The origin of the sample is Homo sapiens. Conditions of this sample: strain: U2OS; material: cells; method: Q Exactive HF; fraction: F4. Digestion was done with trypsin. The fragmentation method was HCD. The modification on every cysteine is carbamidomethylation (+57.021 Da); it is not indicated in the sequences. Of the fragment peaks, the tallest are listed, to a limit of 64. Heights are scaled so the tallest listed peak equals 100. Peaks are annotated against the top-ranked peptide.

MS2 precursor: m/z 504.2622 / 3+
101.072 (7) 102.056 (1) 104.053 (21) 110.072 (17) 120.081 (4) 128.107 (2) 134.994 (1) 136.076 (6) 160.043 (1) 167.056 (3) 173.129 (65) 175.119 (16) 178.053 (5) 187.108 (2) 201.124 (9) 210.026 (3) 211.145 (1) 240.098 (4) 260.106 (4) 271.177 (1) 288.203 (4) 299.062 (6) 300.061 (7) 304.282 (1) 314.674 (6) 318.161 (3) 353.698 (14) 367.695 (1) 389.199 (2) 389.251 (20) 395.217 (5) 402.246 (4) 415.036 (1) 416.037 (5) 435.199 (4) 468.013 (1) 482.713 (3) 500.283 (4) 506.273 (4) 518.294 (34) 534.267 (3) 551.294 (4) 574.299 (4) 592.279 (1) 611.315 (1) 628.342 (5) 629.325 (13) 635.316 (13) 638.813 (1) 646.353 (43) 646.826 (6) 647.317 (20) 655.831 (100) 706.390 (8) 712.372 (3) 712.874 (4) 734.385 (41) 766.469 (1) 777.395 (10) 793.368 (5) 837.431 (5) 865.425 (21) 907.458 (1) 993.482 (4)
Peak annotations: y10^2 = 655.831; a2 = 173.129; y5 = 646.353; b6 = 734.385; y4 = 518.294; b7 = 865.425; immonium M = 104.053; y3 = 389.251; y10-17^2 = 647.317; y1 = 175.119; y5-17 = 629.325; b5 = 635.316; y6 = 777.395; b2 = 201.124; a6 = 706.390; immonium Q = 101.072; y5-18^2 = 314.674; y10-18^2 = 646.826; immonium Y = 136.076; y5-18 = 628.342; a7 = 837.431; y2 = 288.203; y9^2 = 574.299; y4-18 = 500.283; b8 = 993.482; internal YRD = 435.199; y11^2 M+1 = 712.874; internal MQ = 260.106; y11^2 = 712.372; internal YRDV = 534.267; b5^2 = 318.161; y6^2 = 389.199; immonium E = 102.056; b6^2 = 367.695; y2-17 = 271.177
Putative peptide: SLYRDVMQETIR (moderate, 70%); or SLYRN(+0.98)VMQETIR (very low, 20%)
Observed mass: 1509.765 Da